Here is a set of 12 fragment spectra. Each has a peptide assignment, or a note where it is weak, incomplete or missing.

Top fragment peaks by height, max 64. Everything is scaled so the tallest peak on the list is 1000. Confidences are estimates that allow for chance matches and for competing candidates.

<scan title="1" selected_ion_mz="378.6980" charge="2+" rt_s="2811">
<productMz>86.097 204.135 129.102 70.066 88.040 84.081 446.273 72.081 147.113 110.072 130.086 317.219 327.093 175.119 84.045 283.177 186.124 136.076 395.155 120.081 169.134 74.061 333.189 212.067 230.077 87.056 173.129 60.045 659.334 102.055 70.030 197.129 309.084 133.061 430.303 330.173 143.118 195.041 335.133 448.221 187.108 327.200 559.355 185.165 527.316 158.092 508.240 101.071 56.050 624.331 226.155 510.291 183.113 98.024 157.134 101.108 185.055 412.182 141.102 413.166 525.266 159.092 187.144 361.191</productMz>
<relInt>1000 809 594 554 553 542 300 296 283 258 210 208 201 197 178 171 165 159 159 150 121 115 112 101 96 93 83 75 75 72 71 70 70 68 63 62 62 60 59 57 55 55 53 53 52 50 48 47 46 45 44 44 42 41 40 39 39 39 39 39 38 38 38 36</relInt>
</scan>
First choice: DNN(-nh3)LLGK
Probability correct: 75%
Measured neutral mass: 755.381 Da
Assignments: 147.113 y1 +K, 204.135 y2 +G, 317.219 y3 +L, 430.303 y4 +L, 527.316 y5 +N(-nh3), 230.077 b2 +DN, 327.093 b3 +N(-nh3), 129.102 y1-H2O, 130.086 y1-NH3, 186.124 y2-H2O, 187.108 y2-NH3, 510.291 y5-NH3, 624.331 y6-NH3, 212.067 b2-H2O, 309.084 b3-H2O, 88.040 a1, 84.081 imm K-NH3, 86.097 imm L/I, 87.056 imm N, 101.108 imm K

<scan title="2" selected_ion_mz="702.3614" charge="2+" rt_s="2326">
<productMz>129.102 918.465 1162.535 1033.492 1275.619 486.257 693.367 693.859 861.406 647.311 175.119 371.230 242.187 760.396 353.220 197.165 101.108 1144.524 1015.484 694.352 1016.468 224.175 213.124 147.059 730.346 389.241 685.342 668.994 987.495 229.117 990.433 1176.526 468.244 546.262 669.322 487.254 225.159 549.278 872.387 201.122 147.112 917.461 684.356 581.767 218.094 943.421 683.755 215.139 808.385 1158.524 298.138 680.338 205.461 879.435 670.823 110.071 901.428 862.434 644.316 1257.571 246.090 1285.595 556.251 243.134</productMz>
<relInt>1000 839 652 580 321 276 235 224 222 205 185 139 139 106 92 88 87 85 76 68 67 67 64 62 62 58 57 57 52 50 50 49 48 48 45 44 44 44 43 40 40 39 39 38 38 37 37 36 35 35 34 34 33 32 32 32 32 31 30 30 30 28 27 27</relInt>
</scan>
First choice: KLEN(deam)GTITQNER
Probability correct: 99%
Cleavages seen: 8 of 11
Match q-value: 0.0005
Measured neutral mass: 1402.708 Da
Assignments: 175.119 y1 +R, 546.262 y4 +QNE, 647.311 y5 +T, 760.396 y6 +I, 918.465 y8 +GT, 1033.492 y9 +N(deam), 1162.535 y10 +E, 581.767 y10 2+, 1275.619 y11 +L, 242.187 b2 +KL, 371.230 b3 +E, 486.257 b4 +N(deam), 1015.484 y9-H2O, 1016.468 y9-NH3, 1144.524 y10-H2O, 224.175 b2-H2O, 225.159 b2-NH3, 353.220 b3-H2O, 468.244 b4-H2O, 101.108 a1, 215.139 internal TI, 243.134 internal LE

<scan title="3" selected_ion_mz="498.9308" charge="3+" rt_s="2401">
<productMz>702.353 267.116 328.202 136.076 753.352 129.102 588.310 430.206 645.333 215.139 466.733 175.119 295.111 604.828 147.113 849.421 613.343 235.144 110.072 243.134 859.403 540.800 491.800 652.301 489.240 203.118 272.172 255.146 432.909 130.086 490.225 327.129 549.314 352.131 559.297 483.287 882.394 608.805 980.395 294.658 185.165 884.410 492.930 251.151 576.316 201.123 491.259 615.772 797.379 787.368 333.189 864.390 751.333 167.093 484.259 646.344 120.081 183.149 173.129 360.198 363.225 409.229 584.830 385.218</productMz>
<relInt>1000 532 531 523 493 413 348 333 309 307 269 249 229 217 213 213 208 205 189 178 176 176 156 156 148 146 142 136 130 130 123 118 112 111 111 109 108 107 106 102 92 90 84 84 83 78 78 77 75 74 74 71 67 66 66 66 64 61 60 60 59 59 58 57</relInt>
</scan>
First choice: (pyro)-ESAGADTRPTVRPR
Probability correct: 60%
Measured neutral mass: 1493.771 Da
Assignments: 175.119 y1 +R, 272.172 y2 +P, 363.225 y6 2+, 491.800 y8 2+ +TR, 549.314 y9 2+ +D, 584.830 y10 2+ +A, 613.343 y11 2+ +G, 409.229 y11 3+, 432.909 y12 3+ +A, 327.129 b4, 255.146 y2-NH3, 483.287 y8-NH3 2+, 540.800 y9-NH3 2+, 576.316 y10-NH3 2+, 604.828 y11-NH3 2+, 492.930 prec-H2O 3+

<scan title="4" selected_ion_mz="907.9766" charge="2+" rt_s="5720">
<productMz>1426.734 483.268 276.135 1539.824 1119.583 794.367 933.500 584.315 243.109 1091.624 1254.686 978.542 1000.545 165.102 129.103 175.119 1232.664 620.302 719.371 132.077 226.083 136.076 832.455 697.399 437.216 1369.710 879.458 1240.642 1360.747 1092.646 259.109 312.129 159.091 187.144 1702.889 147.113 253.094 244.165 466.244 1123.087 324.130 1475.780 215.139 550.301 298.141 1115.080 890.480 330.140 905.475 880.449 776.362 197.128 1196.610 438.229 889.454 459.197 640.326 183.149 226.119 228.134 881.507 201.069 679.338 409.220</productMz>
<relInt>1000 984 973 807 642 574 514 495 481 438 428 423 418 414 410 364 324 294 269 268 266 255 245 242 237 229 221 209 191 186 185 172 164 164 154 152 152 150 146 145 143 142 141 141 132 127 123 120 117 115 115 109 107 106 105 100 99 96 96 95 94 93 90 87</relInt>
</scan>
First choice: FQIGDYLD(-h2o)IAITPPNR
Probability correct: 90%
Cleavages seen: 10 of 15
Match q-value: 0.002
Measured neutral mass: 1813.939 Da
Assignments: 175.119 y1 +R, 483.268 y4 +PPN, 584.315 y5 +T, 697.399 y6 +I, 978.542 y9 +D(-h2o)IA, 1091.624 y10 +L, 1254.686 y11 +Y, 1369.710 y12 +D, 1426.734 y13 +G, 1539.824 y14 +I, 276.135 b2 +FQ, 466.244 y4-NH3, 259.109 b2-NH3, 187.144 internal IT-CO, 197.128 internal IT-H2O, 215.139 internal IT, 136.076 imm Y

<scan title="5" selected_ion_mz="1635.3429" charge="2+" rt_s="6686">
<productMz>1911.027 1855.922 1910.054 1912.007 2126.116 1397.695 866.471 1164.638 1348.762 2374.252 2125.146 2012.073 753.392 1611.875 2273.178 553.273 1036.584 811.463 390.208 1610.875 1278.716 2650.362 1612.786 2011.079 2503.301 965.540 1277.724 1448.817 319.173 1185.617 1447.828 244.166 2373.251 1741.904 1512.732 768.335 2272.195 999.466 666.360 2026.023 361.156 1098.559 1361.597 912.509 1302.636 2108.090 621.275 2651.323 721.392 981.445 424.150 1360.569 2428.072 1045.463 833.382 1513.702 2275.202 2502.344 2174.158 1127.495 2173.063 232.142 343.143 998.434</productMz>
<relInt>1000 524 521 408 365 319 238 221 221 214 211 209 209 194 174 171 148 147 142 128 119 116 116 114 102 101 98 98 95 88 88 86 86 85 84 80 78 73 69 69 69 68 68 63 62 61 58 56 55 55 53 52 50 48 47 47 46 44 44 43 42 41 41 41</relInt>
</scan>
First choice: MTQIM(ox)FETFNVPAMYVAIQAVLSLYASGR at M+2
Probability correct: 85%
Cleavages seen: 21 of 28
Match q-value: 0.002
Measured neutral mass: 3268.671 Da (M+2 peak)
Assignments: 232.142 y2 +GR, 319.173 y3 +S, 390.208 y4 +A, 553.273 y5 +Y, 666.360 y6 +L, 753.392 y7 +S, 866.471 y8 +L, 965.540 y9 +V, 1036.584 y10 +A, 1164.638 y11 +Q, 1277.724 y12 +I, 1348.762 y13 +A, 1447.828 y14 +V, 1610.875 y15 +Y, 1741.904 y16 +M, 1910.054 y18 +PA, 1397.695 y25 2+, 361.156 b3 +MTQ, 621.275 b5 +IM(ox), 768.335 b6 +F, 998.434 b8 +ET, 343.143 b3-H2O, 833.382 b7-CH4SO, 1127.495 b9-H2O, 1611.875 y15 isotope

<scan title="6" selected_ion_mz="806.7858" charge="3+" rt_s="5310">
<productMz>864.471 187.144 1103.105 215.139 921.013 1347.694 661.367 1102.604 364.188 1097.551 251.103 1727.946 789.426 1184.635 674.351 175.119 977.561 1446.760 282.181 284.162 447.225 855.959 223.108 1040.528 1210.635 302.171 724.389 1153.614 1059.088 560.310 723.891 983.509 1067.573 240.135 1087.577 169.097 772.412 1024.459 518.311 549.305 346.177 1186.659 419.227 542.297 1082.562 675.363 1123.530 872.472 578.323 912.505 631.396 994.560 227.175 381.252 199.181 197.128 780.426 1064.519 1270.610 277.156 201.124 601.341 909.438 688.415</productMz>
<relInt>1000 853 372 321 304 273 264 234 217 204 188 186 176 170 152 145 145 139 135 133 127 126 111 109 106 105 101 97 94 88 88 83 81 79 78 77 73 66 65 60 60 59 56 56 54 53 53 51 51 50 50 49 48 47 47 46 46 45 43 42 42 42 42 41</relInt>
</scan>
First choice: TLSYLLPAIVHINH(cam)QPFLER
Probability correct: 75%
Measured neutral mass: 2417.336 Da
Assignments: 175.119 y1 +R, 661.367 y5, 789.426 y6 +Q, 983.509 y7 +H(cam), 1097.551 y8 +N, 1210.635 y9 +I, 1347.694 y10 +H, 674.351 y10 2+, 1446.760 y11 +V, 723.891 y11 2+, 780.426 y12 2+ +I, 1727.946 y14 +PA, 864.471 y14 2+, 921.013 y15 2+ +L, 977.561 y16 2+ +L, 1059.088 y17 2+ +Y, 1102.604 y18 2+ +S, 215.139 b2 +TL, 302.171 b3 +S, 578.323 b5 +YL, 855.959 y14-NH3 2+, 912.505 y15-NH3 2+, 197.128 b2-H2O, 284.162 b3-H2O, 447.225 b4-H2O, 560.310 b5-H2O, 187.144 a2, 169.097 internal PA, 199.181 internal LL-CO, 201.124 internal LS, 223.108 internal SY-CO, 227.175 internal LL, 251.103 internal SY, 277.156 internal YL, 282.181 internal LPA, 346.177 internal LSY-H2O, 364.188 internal LSY, 381.252 internal PAIV, 518.311 internal PAIVH, 631.396 internal PAIVHI, 724.389 y11 2+ isotope, 1103.105 y18 2+ isotope

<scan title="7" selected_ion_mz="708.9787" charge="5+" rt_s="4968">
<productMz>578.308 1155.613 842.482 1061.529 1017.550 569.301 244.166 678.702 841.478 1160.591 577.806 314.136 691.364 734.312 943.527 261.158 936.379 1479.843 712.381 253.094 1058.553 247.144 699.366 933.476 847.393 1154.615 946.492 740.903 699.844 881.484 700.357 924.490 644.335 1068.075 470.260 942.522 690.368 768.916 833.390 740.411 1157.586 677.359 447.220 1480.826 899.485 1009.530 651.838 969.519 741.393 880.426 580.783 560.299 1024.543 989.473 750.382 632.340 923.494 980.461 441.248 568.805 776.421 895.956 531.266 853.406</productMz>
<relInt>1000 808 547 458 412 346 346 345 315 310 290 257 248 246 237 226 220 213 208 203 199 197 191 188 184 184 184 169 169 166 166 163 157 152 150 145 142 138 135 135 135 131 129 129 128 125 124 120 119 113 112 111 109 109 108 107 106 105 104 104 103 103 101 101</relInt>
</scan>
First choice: TLLPHDPTADVFVTPAEEKPIEIQW(ox)VKPEPK
Probability correct: 40%
Measured neutral mass: 3539.857 Da
Assignments: 244.166 y2 +PK, 470.260 y4 +PE, 899.485 y7 +W(ox)VK, 1479.843 y12, 740.411 y12 2+, 1017.550 y17 2+, 678.702 y17 3+, 1068.075 y18 2+ +T, 712.381 y18 3+, 677.359 b6, 946.492 b9 +PTA, 1061.529 b10 +D, 531.266 b10 2+, 1160.591 b11 +V, 1024.543 b27 3+, 881.484 y7-H2O, 441.248 y7-H2O 2+, 1009.530 y8-H2O, 924.490 y15-H2O 2+, 314.136 internal DPT

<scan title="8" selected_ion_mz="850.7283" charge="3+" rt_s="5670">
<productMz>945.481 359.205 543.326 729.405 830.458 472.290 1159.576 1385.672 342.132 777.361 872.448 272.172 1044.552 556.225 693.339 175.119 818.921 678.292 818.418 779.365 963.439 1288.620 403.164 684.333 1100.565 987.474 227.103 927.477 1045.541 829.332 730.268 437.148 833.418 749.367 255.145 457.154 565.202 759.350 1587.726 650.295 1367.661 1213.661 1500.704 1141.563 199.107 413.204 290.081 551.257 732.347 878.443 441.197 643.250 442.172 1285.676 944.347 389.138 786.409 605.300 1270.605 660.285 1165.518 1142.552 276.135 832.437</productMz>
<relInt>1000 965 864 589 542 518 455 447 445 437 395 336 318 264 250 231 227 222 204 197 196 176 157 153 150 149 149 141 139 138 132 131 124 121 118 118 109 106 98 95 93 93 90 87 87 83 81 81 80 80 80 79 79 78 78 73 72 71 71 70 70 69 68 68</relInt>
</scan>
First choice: GAFC(pam)DLVWSDPEDVDTWAISPR
Probability correct: 70%
Measured neutral mass: 2549.163 Da
Assignments: 175.119 y1 +R, 272.172 y2 +P, 359.205 y3 +S, 472.290 y4 +I, 543.326 y5 +A, 729.405 y6 +W, 830.458 y7 +T, 945.481 y8 +D, 1044.552 y9 +V, 1159.576 y10 +D, 1288.620 y11 +E, 1385.672 y12 +P, 693.339 y12 2+, 1500.704 y13 +D, 1587.726 y14 +S, 276.135 b3 +GAF, 678.292 b6 +C(pam)DL, 777.361 b7 +V, 963.439 b8 +W, 255.145 y2-NH3, 927.477 y8-H2O, 1141.563 y10-H2O, 1142.552 y10-NH3, 1270.605 y11-H2O, 1367.661 y12-H2O, 684.333 y12-H2O 2+, 660.285 b6-H2O, 759.350 b7-H2O, 650.295 a6, 749.367 a7, 199.107 internal PE-CO, 227.103 internal PE, 290.081 internal C(pam)D, 342.132 internal DPE, 403.164 internal C(pam)DL, 437.148 internal FC(pam)D, 441.197 internal PEDV, 457.154 internal DPED, 556.225 internal PEDVD

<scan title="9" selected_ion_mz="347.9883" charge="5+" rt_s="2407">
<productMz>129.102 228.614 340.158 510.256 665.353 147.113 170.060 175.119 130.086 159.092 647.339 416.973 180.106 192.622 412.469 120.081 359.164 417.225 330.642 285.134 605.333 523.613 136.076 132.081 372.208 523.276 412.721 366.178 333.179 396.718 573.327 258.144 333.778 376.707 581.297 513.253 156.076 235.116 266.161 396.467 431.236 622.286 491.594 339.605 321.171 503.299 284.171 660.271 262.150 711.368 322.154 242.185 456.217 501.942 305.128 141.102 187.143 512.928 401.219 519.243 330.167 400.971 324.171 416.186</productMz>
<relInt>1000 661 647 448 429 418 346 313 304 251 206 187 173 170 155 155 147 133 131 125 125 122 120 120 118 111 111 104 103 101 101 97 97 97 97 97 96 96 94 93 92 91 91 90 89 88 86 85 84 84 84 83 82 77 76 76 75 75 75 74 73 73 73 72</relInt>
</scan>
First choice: APSRN(deam)GM(ox)VLKPHFHK
Probability correct: 75%
Measured neutral mass: 1734.905 Da
Assignments: 147.113 y1 +K, 284.171 y2 +H, 431.236 y3 +F, 665.353 y5 +PH, 333.179 y5 2+, 503.299 y8 2+ +VLK, 605.333 y10 2+ +GM(ox), 523.276 y13 3+ +SRN(deam), 333.778 y14 5+ +P, 129.102 y1-H2O, 130.086 y1-NH3, 266.161 y2-H2O, 573.327 y10-CH4SO 2+, 141.102 a2, 120.081 imm F, 523.613 y13 3+ isotope

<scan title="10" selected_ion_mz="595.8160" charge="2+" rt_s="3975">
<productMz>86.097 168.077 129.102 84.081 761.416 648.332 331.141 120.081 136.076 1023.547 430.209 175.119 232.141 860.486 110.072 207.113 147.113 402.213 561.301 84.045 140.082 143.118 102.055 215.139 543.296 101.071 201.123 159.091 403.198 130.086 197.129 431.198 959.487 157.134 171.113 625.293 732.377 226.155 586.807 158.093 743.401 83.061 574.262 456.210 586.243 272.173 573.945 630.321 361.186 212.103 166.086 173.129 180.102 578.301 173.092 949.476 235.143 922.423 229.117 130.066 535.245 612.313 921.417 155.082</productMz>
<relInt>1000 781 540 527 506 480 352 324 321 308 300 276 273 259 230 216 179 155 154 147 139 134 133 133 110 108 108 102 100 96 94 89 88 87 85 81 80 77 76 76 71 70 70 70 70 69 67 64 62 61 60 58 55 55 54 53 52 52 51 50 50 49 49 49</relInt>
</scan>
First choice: unassigned
Measured neutral mass: 1189.617 Da

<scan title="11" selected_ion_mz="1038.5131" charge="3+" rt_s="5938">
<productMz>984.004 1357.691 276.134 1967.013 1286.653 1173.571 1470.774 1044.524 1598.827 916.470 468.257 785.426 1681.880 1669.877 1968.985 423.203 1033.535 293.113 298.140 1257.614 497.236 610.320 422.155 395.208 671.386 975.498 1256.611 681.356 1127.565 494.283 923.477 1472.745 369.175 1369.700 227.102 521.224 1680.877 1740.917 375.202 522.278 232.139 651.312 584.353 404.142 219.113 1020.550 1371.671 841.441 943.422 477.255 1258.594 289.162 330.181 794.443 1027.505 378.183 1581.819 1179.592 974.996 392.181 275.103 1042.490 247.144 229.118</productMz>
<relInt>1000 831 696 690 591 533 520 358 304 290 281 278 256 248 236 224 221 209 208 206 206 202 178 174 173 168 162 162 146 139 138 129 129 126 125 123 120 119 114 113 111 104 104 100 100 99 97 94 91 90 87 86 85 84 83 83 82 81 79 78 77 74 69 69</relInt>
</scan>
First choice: GFAFVEYEVPEAAQLALE(cam)QMNSVMLGGR
Probability correct: 10%
Competing matches: GFAFVEYEVPEAAQLALEQM(cam)NSVMLGGR 10%; GFAFVEYEVPEAAQLALEQMNSVM(cam)LGGR 10%; GFAFVEYEVPE(cam)AAQLALEQMNSVMLGGR 5%
The site of the modification is ambiguous.
Measured neutral mass: 3112.517 Da
Assignments, taking the likeliest candidate: 232.139 y2 +GR, 289.162 y3 +G, 923.477 y17 2+, 276.134 b3 +GFA, 423.203 b4 +F, 522.278 b5 +V, 651.312 b6 +E, 943.422 b8 +YE, 1042.490 b9 +V, 1027.505 y19-H2O 2+, 395.208 a4

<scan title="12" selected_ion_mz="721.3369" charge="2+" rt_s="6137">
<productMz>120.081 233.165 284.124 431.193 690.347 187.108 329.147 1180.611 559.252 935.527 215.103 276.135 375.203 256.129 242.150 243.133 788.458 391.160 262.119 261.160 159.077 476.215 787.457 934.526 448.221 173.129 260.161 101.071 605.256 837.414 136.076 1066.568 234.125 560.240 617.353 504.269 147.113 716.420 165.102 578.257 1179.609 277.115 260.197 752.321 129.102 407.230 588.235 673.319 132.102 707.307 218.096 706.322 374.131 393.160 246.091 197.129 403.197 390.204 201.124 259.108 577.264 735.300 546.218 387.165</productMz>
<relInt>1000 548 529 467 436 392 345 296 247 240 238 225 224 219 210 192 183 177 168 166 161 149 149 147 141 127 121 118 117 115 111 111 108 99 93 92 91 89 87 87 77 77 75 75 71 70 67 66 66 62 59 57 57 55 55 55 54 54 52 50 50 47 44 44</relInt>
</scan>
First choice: DVNFEFPE(cam)FQL
Probability correct: 75%
Measured neutral mass: 1440.659 Da
Assignments: 132.102 y1 +L, 260.161 y2 +Q, 407.230 y3 +F, 690.347 y5 +PE(cam), 837.414 y6 +F, 215.103 b2 +DV, 329.147 b3 +N, 476.215 b4 +F, 605.256 b5 +E, 752.321 b6 +F, 242.150 y2-H2O, 243.133 y2-NH3, 390.204 y3-NH3, 673.319 y5-NH3, 588.235 b5-NH3, 735.300 b6-NH3, 187.108 a2, 448.221 a4, 577.264 a5, 391.160 internal NFE, 431.193 internal FPE(cam), 559.252 internal PE(cam)FQ, 578.257 internal FPE(cam)F, 101.071 imm Q, 120.081 imm F

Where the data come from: Sample origin: Homo sapiens. Digestion of the proteins employed trypsin. MS/MS on Q Exactive HF, fragmentation by HCD.